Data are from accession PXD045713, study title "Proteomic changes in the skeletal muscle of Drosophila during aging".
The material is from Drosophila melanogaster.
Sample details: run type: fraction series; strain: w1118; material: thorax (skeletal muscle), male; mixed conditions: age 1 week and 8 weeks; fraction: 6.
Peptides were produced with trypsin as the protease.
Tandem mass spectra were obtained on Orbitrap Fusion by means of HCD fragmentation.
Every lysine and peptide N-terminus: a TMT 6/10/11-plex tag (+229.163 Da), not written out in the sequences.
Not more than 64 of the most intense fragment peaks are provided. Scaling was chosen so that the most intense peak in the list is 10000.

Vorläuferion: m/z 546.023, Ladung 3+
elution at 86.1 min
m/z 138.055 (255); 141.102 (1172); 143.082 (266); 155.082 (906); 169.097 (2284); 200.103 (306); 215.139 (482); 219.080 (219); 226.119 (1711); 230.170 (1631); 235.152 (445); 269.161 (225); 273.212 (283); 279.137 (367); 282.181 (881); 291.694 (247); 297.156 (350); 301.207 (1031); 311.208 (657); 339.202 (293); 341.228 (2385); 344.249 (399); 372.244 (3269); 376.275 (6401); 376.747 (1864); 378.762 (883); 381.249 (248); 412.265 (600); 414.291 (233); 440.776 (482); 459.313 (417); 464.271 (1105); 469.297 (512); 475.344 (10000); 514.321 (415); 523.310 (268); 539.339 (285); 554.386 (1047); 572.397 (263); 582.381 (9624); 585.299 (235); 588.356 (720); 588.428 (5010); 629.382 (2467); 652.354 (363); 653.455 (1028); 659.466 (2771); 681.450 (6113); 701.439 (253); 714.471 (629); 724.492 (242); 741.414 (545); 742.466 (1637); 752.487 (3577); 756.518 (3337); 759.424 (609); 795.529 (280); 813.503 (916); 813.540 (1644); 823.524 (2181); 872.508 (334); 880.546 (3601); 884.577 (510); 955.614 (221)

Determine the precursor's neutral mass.
Subtract 1.00728 from the m/z and multiply the result by 3: 1635.047 Da.

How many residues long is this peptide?
Its length is 13 residues.

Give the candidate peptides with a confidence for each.
AAPLVAAGPAIVK, 0.99

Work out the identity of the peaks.
376.275 = y(1), 475.344 = y(2), 588.428 = y(3), 659.466 = y(4), 756.518 = y(5), 378.762 = y(5)++, 813.540 = y(6), 884.577 = y(7), 955.614 = y(8), 301.207 = b(1), 372.244 = b(2), 469.297 = b(3), 582.381 = b(4), 681.450 = b(5), 752.487 = b(6), 823.524 = b(7), 880.546 = b(8), 273.212 = a(1), 344.249 = a(2), 554.386 = a(4), 653.455 = a(5), 724.492 = a(6), 795.529 = a(7), 141.102 = int AP-CO, 143.082 = int AA, 155.082 = int GP, 169.097 = int AP, 200.103 = int AAG, 226.119 = int AGP, 282.181 = int APL, 297.156 = int AAGP, 339.202 = int GPAI, 381.249 = int APLV, 230.170 = whole tag

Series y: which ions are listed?
y1, y2, y3, y4, y5, y6, y7 and y8.